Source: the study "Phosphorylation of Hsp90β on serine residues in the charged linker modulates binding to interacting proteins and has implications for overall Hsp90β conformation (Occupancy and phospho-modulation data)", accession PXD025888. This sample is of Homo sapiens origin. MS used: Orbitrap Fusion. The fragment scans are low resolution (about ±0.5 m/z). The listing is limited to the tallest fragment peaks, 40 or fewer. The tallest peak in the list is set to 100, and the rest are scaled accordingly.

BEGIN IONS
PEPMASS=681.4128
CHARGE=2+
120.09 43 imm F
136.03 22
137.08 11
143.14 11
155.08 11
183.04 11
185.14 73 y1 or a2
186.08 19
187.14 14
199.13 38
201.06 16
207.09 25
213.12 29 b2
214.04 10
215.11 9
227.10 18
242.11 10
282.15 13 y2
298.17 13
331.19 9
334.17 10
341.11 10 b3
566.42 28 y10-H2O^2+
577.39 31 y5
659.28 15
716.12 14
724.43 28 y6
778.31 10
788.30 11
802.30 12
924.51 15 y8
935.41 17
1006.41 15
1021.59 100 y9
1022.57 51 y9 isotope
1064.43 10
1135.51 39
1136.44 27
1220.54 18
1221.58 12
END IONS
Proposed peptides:
1) VLQPTVFPVVPR[+10.0083] - 99%
Theoretical neutral mass: 1360.8106 Da | Precursor error: +0.3 ppm | Protein: Long-chain-fatty-acid--CoA ligase 1 (ACSL1, P33121) | Taxon: Homo sapiens | Order taken from the database: V1-L2, T5-V6, P8-V10, P11-R12